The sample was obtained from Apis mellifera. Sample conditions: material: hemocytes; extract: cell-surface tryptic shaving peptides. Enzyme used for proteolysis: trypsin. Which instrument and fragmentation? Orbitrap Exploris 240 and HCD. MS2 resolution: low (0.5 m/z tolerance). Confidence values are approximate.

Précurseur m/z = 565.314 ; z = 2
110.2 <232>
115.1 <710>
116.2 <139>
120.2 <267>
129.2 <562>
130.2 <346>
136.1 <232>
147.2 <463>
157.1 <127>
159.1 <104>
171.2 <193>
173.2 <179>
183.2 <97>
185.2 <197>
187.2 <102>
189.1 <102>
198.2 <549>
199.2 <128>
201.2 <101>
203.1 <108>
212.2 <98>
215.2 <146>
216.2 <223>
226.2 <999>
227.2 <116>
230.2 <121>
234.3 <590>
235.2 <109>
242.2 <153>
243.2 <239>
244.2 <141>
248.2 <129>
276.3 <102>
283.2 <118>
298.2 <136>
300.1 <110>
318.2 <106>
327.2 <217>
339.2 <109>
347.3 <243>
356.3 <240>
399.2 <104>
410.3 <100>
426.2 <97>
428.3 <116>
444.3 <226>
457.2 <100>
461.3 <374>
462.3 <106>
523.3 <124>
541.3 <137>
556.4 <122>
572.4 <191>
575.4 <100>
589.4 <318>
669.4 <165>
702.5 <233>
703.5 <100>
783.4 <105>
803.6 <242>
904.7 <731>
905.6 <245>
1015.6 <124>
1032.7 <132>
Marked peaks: 147.2 -> y1 | 234.3 -> y2 | 347.3 -> y3 | 461.3 -> y4 | 589.4 -> y5 | 702.5 -> y6 | 803.6 -> y7 | 904.7 -> y8 | 1032.7 -> y9 | 226.2 -> b2 | 327.2 -> b3 | 428.3 -> b4 | 541.3 -> b5 | 669.4 -> b6 | 783.4 -> b7 | 129.2 -> y1-H2O | 216.2 -> y2-H2O | 572.4 -> y5-NH3 | 1015.6 -> y9-NH3 | 410.3 -> b4-H2O | 198.2 -> a2 | 556.4 -> parent-H2O²⁺ | 462.3 -> y4 13C | 703.5 -> y6 13C | 905.6 -> y8 13C
Possible sequences:
1. PQTTLQNLSK (99%)
Calculated monoisotopic mass: 1128.6139 Da
Matched intensity: 54%
Backbone bonds with an ion: 9 of 9
Protein: 3-ketoacyl-CoA thiolase, mitochondrial (408291, A0A7M7R2I6)
Species: Apis mellifera
Measured neutral mass: 1128.613 Da
Residues the ladder does not order: none